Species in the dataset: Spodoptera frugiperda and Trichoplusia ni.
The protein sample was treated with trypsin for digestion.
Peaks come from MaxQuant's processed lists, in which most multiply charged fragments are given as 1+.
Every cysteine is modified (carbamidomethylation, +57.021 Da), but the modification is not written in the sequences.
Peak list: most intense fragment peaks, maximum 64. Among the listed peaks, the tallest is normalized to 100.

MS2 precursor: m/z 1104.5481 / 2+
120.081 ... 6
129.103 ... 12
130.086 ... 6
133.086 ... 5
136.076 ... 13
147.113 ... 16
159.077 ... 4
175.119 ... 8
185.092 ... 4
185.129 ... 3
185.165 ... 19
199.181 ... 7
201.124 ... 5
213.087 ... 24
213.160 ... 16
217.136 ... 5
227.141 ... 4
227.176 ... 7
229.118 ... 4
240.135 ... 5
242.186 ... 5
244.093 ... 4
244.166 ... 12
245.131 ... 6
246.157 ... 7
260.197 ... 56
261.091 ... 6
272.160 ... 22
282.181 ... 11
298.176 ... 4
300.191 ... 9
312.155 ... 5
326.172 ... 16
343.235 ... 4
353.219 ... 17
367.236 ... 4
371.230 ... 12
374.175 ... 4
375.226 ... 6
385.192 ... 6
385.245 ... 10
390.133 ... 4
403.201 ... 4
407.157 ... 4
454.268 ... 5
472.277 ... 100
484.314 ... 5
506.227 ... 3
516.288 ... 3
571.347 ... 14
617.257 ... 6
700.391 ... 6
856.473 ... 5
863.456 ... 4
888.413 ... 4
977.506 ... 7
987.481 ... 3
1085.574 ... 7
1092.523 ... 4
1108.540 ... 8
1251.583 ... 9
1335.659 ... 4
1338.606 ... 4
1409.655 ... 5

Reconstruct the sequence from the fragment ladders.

The neutral mass calculated from the precursor m/z 1104.5481 and charge 2+ is 2207.082 Da.

y series read C-terminus first; origin at water plus a proton (19.018):
y1 147.113: +128.095 = K
y2 260.197: +113.084 = L/I
y3 375.226: +115.029 = D
y4 472.277: +97.051 = P
y5 571.347: +99.070 = V
y6 700.391: +129.044 = E
y7 863.456: +163.065 = Y
y8 977.506: +114.050 = N
y9 1108.540: +131.034 = M
y11 1335.659: +227.119 = possibly A + R, or L/I + N, or Q + V
Whole peptide (MH+) minus the last y ion: 872.43 = a gap that this step does not resolve

b ions in order from the N-terminus, measured from a proton (1.007):
b2 213.160: +212.153 = possibly L/I + V
b3 300.191: +87.031 = S
b4 371.230: +71.039 = A
b5 484.314: +113.084 = L/I
b(n) 987.481: +503.167 = a gap that this step does not resolve

Across the two ladders, b 484.314 to the complement of y 1335.659: 389.12 = a gap that this step does not resolve
Across the two ladders, b 987.481 to the complement of y 1335.659: 114.04 = N
Across the two ladders, b 987.481 to the complement of y 1108.540: 113.08 = L/I

Putting the steps together: {212.153}SAL{389.12}NLMNYEVPDLK. This is not a full sequence. Leu and Ile weigh the same, so both are written L.

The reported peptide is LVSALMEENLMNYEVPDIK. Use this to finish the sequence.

Gap 212.153 -> LV (212.152)
Gap 389.12 -> MEE (389.126)
The whole peptide comes to 2207.085 Da, against 2207.082 measured.

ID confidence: firm
Fragment matches:
147.113: y1
260.197: y2
375.226: y3
472.277: y4
571.347: y5
700.391: y6
863.456: y7
977.506: y8
1108.540: y9
1335.659: y11
213.160: b2
300.191: b3
371.230: b4
484.314: b5
987.481: b9
129.103: y1-H2O
130.086: y1-NH3
242.186: y2-H2O
454.268: y4-H2O
282.181: b3-H2O
353.219: b4-H2O
185.165: a2
343.235: a4
159.077: int SA
185.092: int PD-CO
185.129: int AL
201.124: int EV-CO
213.087: int PD
217.136: int LM-CO
229.118: int EV
244.093: int EN
245.131: int LM
261.091: int ME
272.160: int SAL
312.155: int VPD
326.172: int EVP
374.175: int LME
390.133: int MEE
403.201: int SALM
407.157: int NYE
506.227: int NYEV
136.076: imm. Y